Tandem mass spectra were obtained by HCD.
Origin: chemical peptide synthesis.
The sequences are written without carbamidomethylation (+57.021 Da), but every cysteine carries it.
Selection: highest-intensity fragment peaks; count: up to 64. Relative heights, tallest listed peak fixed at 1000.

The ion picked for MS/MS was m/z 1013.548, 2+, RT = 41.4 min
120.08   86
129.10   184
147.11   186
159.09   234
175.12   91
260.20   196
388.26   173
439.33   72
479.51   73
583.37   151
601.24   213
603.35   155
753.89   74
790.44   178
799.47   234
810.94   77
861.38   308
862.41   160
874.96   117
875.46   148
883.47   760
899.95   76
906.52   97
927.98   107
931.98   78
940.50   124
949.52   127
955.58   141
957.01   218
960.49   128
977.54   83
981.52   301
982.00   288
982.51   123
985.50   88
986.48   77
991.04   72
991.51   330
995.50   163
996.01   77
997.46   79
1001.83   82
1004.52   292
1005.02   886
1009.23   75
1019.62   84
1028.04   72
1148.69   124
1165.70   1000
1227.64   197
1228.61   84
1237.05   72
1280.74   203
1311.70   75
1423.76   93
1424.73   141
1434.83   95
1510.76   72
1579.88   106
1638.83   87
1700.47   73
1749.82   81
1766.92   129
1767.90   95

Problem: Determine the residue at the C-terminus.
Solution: K (lysine).

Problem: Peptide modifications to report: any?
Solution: Negative.

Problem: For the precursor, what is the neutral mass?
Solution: 2025.081 Da = 2 × (m/z − 1.00728).

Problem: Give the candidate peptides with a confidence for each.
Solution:
* LFWGNQDPIRPVSQGALK	0.99

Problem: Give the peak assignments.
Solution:
120.08  F immonium
129.10  y1-H2O
147.11  y1
159.09  W immonium
260.20  y2
388.26  y4
603.35  y6
790.44  y15^2
799.47  y8
861.38  b7
874.96  b16-H2O^2
875.46  b16-H2O^2 isotope
883.47  y16^2
931.98  b17-NH3^2
940.50  b17^2
955.58  y9
957.01  y17^2
1004.52  prec-H2O^2
1005.02  prec-NH3^2
1148.69  y11-NH3
1165.70  y11
1227.64  b10
1280.74  y12
1423.76  b12
1510.76  b13
1579.88  y15
1638.83  b14
1766.92  b16

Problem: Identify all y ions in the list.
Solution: y1, y2, y4, y6, y8, y9, y11, y12, y15, y16 and y17.

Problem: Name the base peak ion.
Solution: The signal at m/z 1165.70 is annotated y11: the last 11 residues (PIRPVSQGALK), charge 1+.